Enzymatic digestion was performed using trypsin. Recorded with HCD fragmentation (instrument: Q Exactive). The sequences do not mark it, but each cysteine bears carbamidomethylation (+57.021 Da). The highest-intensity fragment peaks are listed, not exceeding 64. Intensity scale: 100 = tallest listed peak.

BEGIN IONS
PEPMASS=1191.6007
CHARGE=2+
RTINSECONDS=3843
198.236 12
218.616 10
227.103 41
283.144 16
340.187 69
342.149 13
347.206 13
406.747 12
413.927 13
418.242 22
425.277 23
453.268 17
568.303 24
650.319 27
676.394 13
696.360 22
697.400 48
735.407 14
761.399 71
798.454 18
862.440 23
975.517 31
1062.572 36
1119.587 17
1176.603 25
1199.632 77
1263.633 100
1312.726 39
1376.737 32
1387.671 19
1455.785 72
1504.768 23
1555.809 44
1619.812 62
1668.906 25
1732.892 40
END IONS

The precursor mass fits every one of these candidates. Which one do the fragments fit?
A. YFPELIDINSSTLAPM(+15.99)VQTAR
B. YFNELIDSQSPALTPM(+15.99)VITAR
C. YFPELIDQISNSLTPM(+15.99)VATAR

Choose C, YFPELIDQISNSLTPM(+15.99)VATAR. The matched b and y ions number 6 for A, 1 for B and 14 for C.

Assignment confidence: probable, 90%
What each peak is:
227.103: PE internal
283.144: a2
340.187: PEL internal
347.206: y3
418.242: y4
453.268: PELI internal
568.303: PELID internal
650.319: b5
696.360: PELIDQ internal
697.400: y7-64
761.399: y7
798.454: y8-64
862.440: y8
975.517: y9
1062.572: y10
1119.587: b9
1176.603: y11
1199.632: y12-64
1263.633: y12
1312.726: y13-64
1376.737: y13
1504.768: y14
1555.809: y15-64
1619.812: y15
1732.892: y16